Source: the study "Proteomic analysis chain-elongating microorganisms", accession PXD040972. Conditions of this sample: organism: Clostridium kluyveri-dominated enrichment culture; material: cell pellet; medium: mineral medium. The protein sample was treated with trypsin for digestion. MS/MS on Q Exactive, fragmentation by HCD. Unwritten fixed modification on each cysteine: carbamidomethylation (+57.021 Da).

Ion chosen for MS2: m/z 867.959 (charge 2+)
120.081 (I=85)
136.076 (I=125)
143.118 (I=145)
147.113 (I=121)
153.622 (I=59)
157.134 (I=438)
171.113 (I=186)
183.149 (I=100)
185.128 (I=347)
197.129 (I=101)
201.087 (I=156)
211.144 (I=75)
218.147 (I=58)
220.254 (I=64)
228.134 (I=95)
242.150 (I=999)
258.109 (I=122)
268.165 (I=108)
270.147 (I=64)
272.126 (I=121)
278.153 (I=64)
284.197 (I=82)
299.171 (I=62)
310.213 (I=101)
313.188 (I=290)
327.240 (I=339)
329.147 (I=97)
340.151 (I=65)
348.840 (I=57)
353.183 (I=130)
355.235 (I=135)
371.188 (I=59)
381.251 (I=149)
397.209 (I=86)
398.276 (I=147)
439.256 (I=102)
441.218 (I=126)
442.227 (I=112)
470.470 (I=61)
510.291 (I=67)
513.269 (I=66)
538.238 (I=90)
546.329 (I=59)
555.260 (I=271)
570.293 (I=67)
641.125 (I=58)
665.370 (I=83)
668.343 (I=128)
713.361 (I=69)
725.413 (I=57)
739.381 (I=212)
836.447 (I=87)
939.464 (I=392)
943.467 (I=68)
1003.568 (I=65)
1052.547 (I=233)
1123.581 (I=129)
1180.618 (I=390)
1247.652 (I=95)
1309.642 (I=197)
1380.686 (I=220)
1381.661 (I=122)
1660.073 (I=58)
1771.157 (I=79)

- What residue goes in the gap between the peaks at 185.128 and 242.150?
  The difference is 57.022, which corresponds to glycine (G), residue mass 57.021.

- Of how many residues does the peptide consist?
  Peptide length = 17 residues.

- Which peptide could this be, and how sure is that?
  ALGLAEGALAEALNYMK
Confidence: 0.99

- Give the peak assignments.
  147.113 [y1], 278.153 [y2], 441.218 [y3], 555.260 [y4], 668.343 [y5], 739.381 [y6], 939.464 [y8], 1052.547 [y9], 1123.581 [y10], 1309.642 [y12], 1380.686 [y13], 185.128 [b2], 242.150 [b3], 355.235 [b4], 538.238 [y4-NH3], 665.370 [b8-H2O], 157.134 [a2], 327.240 [a4], 143.118 [int LG-CO], 171.113 [int LG], 201.087 [int AE], 228.134 [int LN], 258.109 [int AEG], 272.126 [int AEA], 284.197 [int LGL], 299.171 [int ALN], 313.188 [int GALA], 329.147 [int AEGA], 136.076 [imm(Y)]

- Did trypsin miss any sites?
  Missed cleavages: none.

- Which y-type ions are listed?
  y1, y2, y3, y4, y5, y6, y8, y9, y10, y12 and y13.

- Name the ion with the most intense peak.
  You are looking at b3 at m/z 242.150, which corresponds to the first 3 residues (ALG), charge 1+.

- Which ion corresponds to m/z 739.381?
  The peak at m/z 739.381 is the ion y6, which here means the last 6 residues (ALNYMK), charge 1+.